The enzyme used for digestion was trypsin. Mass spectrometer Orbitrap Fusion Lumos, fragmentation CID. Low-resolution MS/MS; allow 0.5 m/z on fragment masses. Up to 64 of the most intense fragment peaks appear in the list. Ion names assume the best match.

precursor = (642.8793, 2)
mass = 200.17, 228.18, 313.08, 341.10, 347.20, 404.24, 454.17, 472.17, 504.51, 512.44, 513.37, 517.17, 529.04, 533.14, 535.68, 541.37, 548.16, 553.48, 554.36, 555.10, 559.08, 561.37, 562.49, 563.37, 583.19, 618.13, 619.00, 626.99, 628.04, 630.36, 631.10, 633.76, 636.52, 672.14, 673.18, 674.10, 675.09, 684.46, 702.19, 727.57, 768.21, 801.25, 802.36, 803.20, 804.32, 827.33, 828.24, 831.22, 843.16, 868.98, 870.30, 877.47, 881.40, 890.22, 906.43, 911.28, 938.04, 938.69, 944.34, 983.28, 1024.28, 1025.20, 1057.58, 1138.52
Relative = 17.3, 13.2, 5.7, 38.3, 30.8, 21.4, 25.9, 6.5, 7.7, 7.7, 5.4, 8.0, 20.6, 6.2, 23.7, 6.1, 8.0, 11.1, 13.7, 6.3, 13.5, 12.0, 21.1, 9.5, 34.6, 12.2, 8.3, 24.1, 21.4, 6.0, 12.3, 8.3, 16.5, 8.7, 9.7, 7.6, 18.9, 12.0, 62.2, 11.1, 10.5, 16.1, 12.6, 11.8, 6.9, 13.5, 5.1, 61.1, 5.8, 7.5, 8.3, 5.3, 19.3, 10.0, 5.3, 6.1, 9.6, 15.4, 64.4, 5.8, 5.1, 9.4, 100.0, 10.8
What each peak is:
- 347.20: y3
- 404.24: y4
- 517.17: y5
- 702.19: y7
- 831.22: y8
- 944.34: y9
- 1057.58: y10
- 228.18: b2
- 341.10: b3
- 454.17: b4
- 583.19: b5
- 768.21: b7
- 881.40: b8
- 1138.52: b11
- 200.17: a2
- 313.08: a3
- 555.10: a5
- 633.76: precursor-H2O(2+)
Match: NILLEGQLGSLK - confident, 99%
Modified residues: none
Chemical formula: C57H101N15O18
Monoisotopic mass: 1283.7449 Da
Mass error: -0.7 ppm
Explained intensity: 52%
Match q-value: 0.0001
Stretches of unproven order: N1-I2, G6-Q7, S10-L11